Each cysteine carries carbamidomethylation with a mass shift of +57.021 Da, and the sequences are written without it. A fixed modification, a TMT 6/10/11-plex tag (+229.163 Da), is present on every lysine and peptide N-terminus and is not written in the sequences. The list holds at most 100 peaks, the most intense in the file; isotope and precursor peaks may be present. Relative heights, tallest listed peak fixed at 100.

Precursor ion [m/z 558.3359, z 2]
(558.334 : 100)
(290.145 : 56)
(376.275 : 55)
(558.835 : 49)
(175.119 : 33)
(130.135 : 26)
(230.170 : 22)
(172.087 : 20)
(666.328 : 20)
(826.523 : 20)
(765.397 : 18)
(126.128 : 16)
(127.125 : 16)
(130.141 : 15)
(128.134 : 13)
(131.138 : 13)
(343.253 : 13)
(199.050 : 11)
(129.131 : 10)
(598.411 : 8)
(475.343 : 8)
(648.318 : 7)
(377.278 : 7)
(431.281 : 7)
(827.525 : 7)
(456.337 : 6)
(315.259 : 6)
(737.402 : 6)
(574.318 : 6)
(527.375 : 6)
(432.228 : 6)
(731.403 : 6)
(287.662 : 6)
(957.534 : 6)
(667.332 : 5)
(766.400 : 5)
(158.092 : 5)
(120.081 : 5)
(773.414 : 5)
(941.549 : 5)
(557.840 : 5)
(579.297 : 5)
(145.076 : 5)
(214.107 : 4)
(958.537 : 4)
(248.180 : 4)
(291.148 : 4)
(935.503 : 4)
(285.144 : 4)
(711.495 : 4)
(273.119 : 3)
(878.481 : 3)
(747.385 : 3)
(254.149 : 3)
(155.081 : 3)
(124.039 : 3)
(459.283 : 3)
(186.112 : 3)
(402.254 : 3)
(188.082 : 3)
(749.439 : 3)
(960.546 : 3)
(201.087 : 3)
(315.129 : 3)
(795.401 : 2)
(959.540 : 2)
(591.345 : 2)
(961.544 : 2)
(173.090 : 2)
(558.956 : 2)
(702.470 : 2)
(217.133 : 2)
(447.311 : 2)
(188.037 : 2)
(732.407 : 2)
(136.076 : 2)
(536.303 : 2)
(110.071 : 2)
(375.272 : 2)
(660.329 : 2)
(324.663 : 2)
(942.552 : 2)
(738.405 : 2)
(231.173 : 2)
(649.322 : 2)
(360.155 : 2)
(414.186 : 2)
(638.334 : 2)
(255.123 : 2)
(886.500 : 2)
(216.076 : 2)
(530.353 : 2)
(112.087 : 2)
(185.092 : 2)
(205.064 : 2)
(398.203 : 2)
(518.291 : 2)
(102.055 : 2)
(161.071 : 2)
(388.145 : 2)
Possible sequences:
1) ILAALDDR 50%
2) LIAAIDDR 50%
Annotated peaks (best match): 112.087 (Imm-R-NH3); 126.128 (tag reporter); 127.125 (tag reporter); 128.134 (tag reporter); 129.131 (tag reporter); 130.135 (tag reporter); 130.141 (tag reporter); 131.138 (tag reporter); 158.092 (y(1)-NH3); 175.119 (y(1)); 230.170 (whole tag); 231.173 (whole tag isotope); 273.119 (y(2)-NH3); 290.145 (y(2)); 291.148 (y(2) isotope); 315.259 (a(1)); 343.253 (b(1)); 388.145 (y(3)-NH3); 456.337 (b(2)); 527.375 (b(3)); 558.334 (precursor^2); 558.835 (precursor^2 isotope); 598.411 (b(4)); 660.329 (y(6)); 711.495 (b(5)); 773.414 (y(7)); 826.523 (b(6)); 827.525 (b(6) isotope); 941.549 (b(7)); 942.552 (b(7) isotope)

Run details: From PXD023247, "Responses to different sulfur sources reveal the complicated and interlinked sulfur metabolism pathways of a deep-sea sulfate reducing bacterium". The biological material was derived from Oceanidesulfovibrio marinus. Sample details: run type: fraction series; strain: CS1; material: cells. Digestion of the proteins employed trypsin. Instrument: Q Exactive Plus (fragmentation by HCD).